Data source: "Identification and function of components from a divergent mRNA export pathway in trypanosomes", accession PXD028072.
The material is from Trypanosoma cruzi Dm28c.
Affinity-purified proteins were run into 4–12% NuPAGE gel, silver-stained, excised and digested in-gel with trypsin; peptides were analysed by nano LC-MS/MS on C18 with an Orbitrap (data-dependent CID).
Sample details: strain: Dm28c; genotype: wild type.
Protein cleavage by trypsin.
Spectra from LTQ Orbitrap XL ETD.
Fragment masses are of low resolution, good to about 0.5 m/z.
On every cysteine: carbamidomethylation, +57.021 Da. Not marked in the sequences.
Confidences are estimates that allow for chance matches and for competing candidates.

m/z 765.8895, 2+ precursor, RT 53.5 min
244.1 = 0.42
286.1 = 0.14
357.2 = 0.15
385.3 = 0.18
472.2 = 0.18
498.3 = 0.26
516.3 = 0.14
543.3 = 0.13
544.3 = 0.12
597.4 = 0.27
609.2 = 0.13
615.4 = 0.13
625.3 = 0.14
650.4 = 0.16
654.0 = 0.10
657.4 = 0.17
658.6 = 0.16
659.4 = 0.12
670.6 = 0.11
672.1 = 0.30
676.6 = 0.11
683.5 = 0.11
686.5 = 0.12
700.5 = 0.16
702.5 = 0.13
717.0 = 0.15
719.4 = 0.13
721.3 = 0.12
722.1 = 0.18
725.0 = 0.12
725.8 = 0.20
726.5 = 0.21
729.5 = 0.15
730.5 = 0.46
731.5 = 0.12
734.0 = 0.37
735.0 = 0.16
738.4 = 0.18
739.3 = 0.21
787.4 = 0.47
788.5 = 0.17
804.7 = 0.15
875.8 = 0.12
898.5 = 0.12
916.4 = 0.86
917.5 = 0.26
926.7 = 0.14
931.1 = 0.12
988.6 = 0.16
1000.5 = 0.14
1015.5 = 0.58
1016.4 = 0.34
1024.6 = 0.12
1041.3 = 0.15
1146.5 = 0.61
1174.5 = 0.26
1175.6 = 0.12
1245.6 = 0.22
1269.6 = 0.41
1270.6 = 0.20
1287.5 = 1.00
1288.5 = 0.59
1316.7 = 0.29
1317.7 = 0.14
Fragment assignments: y2 244.1; b3 286.1; y3 357.2; b4 385.3; y4 472.2; b5-H2O 498.3; b5 516.3; y5 543.3; b6 615.4; y7 787.4; y7 iso1 788.5; y8 916.4; y8 iso1 917.5; y9 1015.5; y9 iso1 1016.4; y10 1146.5; b11 1174.5; b11 iso1 1175.6; y11 1245.6; b12-H2O 1269.6; b12-H2O iso1 1270.6; b12 1287.5; b12 iso1 1288.5; y12 1316.7; y12 iso1 1317.7
Ranked matches:
#1 TIAVMVEDEADIPK (0.99)
Mods: none
Molecular formula: C66H111N15O24S
Share of listed intensity explained: 56%
Bond coverage: 10 of 13
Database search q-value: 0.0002
Source protein: Dihydrolipoamide acetyltransferase (TCDM_04684, V5B0M9)
Location: 82-95
Organism: Trypanosoma cruzi
Precursor neutral mass: 1529.764 Da
Order not shown by the fragments: T1-I2, D8-E9, P13-K14